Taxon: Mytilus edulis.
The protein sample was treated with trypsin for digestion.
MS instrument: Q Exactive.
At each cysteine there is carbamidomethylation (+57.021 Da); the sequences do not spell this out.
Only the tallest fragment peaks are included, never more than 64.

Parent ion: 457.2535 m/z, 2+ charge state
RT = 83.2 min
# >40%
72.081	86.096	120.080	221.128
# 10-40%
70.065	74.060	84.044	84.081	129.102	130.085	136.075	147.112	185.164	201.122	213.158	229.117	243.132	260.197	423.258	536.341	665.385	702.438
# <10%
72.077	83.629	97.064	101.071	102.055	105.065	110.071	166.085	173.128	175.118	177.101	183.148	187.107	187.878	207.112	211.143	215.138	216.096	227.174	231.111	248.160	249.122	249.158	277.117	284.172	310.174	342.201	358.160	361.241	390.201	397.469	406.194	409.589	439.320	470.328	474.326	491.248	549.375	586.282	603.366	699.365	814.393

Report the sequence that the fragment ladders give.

The neutral mass calculated from the precursor m/z 457.2535 and charge 2+ is 912.492 Da.

y fragments, read from the C-terminus, starting with one water and one proton (19.018):
y1 147.112: +128.094 = K
y2 260.197: +113.085 = L/I
y3 423.258: +163.061 = Y
y4 536.341: +113.083 = L/I
y5 665.385: +129.044 = E
Mass difference, last y ion to MH+: 248.11 = a gap consistent with F + T

From a start of one proton (1.007), the b ions read from the N-terminal end:
b2 249.122: +248.115 = a gap consistent with F + T
b4 491.248: +242.126 = a gap consistent with E + L/I, or K + N
Between the last b ion and the whole peptide (MH+ - H2O): 404.24 = an unread stretch

Combined: <248.115>ELYLK. These steps give only the mass of each gap. L = Leu or Ile.

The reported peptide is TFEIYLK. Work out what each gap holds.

TF accounts for the 248.115 gap (calc. 248.116).
Total: 912.496 Da calculated, 912.492 Da from the precursor.

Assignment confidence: 85%
Could also be: TFELYLK	10%
Peak identities under the best match: 74.060 a1 | 84.044 imm E-H2O | 84.081 imm K-NH3 | 86.096 imm L/I | 102.055 imm E | 120.080 imm F | 129.102 y1-H2O | 130.085 y1-NH3 | 136.075 imm Y | 147.112 y1 | 215.138 internal EI-CO | 221.128 a2 | 231.111 b2-H2O | 243.132 internal EI | 249.122 b2 | 260.197 y2 | 277.117 internal FE | 390.201 internal FEI | 406.194 internal EIY | 423.258 y3 | 491.248 b4 | 536.341 y4 | 665.385 y5